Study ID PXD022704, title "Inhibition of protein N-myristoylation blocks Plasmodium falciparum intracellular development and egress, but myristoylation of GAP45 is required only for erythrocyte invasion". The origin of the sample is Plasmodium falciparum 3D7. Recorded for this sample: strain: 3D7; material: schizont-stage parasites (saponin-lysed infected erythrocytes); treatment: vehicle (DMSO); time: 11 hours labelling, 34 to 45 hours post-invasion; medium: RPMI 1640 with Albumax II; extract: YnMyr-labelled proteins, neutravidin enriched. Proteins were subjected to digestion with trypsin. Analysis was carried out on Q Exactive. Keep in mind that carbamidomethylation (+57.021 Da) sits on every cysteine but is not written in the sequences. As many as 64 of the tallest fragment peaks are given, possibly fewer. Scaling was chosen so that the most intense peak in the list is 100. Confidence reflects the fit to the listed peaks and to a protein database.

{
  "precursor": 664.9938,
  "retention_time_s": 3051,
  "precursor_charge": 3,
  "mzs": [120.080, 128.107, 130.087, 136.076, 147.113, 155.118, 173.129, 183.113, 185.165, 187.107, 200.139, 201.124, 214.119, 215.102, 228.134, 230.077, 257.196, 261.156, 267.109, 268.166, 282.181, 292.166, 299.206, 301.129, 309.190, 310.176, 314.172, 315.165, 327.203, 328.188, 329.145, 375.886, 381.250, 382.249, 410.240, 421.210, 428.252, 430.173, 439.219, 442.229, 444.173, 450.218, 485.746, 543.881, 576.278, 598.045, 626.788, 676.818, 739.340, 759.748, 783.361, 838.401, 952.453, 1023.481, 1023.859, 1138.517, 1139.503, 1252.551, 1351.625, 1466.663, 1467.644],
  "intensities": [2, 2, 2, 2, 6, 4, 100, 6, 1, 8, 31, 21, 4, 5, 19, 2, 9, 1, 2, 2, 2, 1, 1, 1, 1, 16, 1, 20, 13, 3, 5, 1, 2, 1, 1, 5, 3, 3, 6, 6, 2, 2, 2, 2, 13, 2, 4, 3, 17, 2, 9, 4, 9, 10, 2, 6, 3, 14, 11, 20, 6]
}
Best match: TVNLVDVNDANVYHEYK
Probability: 0.99
Alternative assignments: none close
Mods: none
Intensity explained: 88%
Bond coverage: 15 of 16
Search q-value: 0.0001
Measured neutral mass: 1991.960 Da
Residues the ladder does not order: T1-V2
Peak assignments:
  173.129 a2
  200.139 int NL-CO
  201.124 b2
  1466.663 y12
  315.165 b3
  228.134 int NL
  739.340 y5
  310.176 y2
  1252.551 y10
  327.203 int VNL
  576.278 y4
  1351.625 y11
  1023.481 y8
  783.361 y13(2+)
  952.453 y7
  187.107 int VD-CO
  439.219 y3
  442.229 int NLVD
  1138.517 y9
  183.113 b2-H2O
  147.113 y1
  421.210 y3-H2O
  329.145 int DVN
  215.102 int VD
  626.788 y10(2+)
  838.401 y6
  214.119 int VN
  328.188 int LVD
  428.252 b4
  430.173 int YHE
  444.173 int DVND
  130.087 y1-NH3
  230.077 int ND
  267.109 int HE
  136.076 Y immonium
  314.172 int VDV
  301.129 int YH
  410.240 b4-H2O
  292.166 y2-H2O